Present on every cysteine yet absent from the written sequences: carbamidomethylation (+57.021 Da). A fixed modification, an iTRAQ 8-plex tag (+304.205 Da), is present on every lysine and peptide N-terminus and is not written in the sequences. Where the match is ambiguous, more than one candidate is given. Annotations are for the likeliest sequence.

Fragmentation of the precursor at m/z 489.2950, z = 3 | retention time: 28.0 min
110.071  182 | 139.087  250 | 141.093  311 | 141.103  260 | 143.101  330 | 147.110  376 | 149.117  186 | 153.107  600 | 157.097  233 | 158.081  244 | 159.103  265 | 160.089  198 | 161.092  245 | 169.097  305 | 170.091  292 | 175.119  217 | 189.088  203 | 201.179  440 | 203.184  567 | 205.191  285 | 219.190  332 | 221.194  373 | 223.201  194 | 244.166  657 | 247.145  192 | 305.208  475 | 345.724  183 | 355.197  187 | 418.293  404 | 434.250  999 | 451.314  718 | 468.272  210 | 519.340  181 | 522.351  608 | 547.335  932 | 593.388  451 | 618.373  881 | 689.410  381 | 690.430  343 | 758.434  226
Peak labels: 305.208 (tag ion), 345.724 (y4++), 434.250 (b1), 451.314 (y1), 519.340 (a2), 522.351 (y2), 547.335 (b2), 593.388 (y3), 618.373 (b3), 689.410 (b4), 758.434 (b5-H2O)
Candidates:
  ELAASPAAK: confident
Mods: only the fixed ones
Calculated mass: 1464.8762 Da
Error: -8.8 ppm
Explained intensity: 40%
Neutral mass: 1464.863 Da
Order taken from the database: none

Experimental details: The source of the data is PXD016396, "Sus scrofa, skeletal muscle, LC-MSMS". This one is from Sus scrofa domesticus. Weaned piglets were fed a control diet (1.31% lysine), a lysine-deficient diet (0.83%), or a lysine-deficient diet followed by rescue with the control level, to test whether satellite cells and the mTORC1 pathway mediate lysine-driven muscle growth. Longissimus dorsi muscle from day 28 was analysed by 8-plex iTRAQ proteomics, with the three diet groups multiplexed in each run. The digest was prepared with trypsin. The instrument was Orbitrap Fusion, and the fragmentation method was HCD.